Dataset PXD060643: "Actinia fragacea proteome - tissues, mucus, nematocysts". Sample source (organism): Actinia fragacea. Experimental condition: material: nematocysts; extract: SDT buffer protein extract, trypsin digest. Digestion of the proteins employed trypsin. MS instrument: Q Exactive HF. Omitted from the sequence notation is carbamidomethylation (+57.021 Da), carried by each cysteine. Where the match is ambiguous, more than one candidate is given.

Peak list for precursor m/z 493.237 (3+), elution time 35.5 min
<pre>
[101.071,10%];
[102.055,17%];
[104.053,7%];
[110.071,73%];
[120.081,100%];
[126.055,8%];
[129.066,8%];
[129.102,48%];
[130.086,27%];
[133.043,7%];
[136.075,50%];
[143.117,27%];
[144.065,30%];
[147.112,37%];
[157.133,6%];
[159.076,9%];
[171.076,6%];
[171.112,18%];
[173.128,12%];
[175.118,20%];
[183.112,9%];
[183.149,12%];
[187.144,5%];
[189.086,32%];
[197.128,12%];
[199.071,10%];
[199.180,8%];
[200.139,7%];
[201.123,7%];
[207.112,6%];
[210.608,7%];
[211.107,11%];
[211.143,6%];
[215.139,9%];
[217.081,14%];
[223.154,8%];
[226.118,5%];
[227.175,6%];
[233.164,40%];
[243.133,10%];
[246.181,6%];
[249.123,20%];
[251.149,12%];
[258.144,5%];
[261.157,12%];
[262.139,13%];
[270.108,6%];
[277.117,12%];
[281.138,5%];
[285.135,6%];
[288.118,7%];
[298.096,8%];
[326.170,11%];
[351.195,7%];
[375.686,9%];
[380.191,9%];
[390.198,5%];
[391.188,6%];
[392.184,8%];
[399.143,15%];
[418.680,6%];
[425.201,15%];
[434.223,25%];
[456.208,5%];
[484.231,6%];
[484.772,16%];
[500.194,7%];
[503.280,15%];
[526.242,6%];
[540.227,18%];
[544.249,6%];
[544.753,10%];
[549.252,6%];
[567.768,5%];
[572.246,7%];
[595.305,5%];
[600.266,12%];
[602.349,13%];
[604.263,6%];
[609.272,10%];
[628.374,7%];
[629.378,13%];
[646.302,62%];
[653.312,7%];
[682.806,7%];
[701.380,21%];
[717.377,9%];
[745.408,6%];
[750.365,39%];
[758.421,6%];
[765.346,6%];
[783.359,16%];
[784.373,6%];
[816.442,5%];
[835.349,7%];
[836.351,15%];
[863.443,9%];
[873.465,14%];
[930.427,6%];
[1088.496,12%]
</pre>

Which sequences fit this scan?
IFESAFHPDTGEK, 99%

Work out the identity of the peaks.
120.081 F immonium; 110.071 H immonium; 646.302 y6; 129.102 y1-H2O; 233.164 a2; 147.112 y1; 130.086 y1-NH3; 434.223 y4; 102.055 E immonium; 783.359 y7; 600.266 y11-H2O²⁺; 261.157 b2; 1088.496 y10; 544.753 y10²⁺; 609.272 y11²⁺; 392.184 y7²⁺; 500.194 int. PDTGE; 682.806 y12²⁺; 288.118 int. ESA; 765.346 y7-H2O; 270.108 int. ESA-H2O; 930.427 y8; 549.252 y5; 390.198 b3; 258.144 y2-H2O

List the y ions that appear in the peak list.
y1, y4, y5, y6, y7, y8, y10, y11 and y12.

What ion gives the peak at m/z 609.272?
The annotation at m/z 609.272 is y11²⁺, which stands for the last 11 residues (ESAFHPDTGEK), charge 2+.

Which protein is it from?
Sidoreflexin (LOC116303455, A0A6P8IP94, Actinia tenebrosa), residues 76 to 88.

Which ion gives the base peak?
The peak at m/z 120.081 belongs to F immonium, i.e. the immonium ion of phenylalanine.